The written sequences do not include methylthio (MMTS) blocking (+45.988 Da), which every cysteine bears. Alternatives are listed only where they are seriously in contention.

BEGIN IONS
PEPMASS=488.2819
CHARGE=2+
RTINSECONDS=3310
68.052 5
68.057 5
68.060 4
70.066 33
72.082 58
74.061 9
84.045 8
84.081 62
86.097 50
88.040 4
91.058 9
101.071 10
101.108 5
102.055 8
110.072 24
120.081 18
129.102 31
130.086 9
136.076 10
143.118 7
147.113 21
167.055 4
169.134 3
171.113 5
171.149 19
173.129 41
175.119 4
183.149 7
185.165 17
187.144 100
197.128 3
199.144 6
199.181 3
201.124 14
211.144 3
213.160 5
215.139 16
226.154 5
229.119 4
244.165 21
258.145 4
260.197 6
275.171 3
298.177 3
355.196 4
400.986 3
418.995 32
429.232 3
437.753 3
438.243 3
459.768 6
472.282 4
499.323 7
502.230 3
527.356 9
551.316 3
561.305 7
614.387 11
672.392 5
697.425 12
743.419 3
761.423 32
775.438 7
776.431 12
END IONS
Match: TIM(ox)SPAVLK
Confidence in the match: high
Close rivals: none close
Modifications: oxidation on M3; Molecular formula: C43H78N10O13S; Intensity explained: 60%; Backbone bonds with an ion: 6 of 8; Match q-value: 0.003; From protein: RNA-binding protein 10 (RBM10, P98175); Protein positions: 528-536; Protein's organism: Homo sapiens; Order taken from the database: P5-V7
Peak identities:
70.07  immonium P
72.08  immonium V
74.06  a(1)+
84.08  immonium K-NH3
86.10  immonium L/I
101.11  immonium K
129.10  y(1)-H2O+
130.09  y(1)-NH3+
143.12  internal AV-CO
147.11  y(1)+
171.11  internal AV
185.17  internal VL-CO
187.14  a(2)+
197.13  b(2)-H2O+
213.16  internal VL
215.14  b(2)+
260.20  y(2)+
298.18  b(3)-CH4SO+
355.20  internal SPAV
437.75  y(8)++
527.36  y(5)+
614.39  y(6)+
697.43  y(7)-CH4SO+
743.42  y(7)-H2O+
761.42  y(7)+

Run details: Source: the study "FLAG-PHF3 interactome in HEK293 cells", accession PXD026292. Biological source: Homo sapiens. Sample conditions: strain: HEK293T; material: cells (anti-FLAG immunoprecipitate); time: 48 h after transfection; extract: glycine eluate, trypsin digest. Enzymatic digestion was performed using trypsin. Fragment spectra were generated by HCD and measured on Q Exactive.